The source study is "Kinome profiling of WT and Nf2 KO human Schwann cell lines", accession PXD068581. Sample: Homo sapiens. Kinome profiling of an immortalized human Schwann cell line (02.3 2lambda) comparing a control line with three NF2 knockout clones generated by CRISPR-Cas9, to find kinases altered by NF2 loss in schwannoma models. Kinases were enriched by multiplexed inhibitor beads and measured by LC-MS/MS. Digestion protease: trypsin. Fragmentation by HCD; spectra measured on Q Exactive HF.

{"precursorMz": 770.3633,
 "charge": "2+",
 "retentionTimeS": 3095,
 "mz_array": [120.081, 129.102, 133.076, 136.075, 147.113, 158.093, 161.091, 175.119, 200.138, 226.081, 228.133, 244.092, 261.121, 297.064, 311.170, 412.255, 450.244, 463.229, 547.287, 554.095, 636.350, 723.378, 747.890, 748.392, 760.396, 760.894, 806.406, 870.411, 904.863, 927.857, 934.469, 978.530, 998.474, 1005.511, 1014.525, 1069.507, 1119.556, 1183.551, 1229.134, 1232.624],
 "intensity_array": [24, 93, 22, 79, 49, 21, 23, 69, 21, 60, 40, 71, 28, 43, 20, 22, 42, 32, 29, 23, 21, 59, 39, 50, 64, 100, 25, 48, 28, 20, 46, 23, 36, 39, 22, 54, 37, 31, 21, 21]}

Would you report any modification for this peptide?
Yes. On the peptide: oxidation on M7.

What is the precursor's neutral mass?
By the relation M = (m/z − 1.00728) × 2, M is 1538.712 Da.

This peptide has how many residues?
Residue count: 13.

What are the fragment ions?
m/z 175.119: y1
m/z 450.244: y3
m/z 636.350: y5
m/z 723.378: y6
m/z 870.411: y7
m/z 998.474: y8
m/z 1069.507: y9
m/z 1183.551: y10
m/z 244.092: b2
m/z 158.093: y1-NH3
m/z 934.469: y8-CH4SO
m/z 1005.511: y9-CH4SO
m/z 1119.556: y10-CH4SO
m/z 226.081: b2-H2O
m/z 120.081: imm F

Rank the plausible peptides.
#1 ENLNAQM[Oxidation]SSVFQR [99%]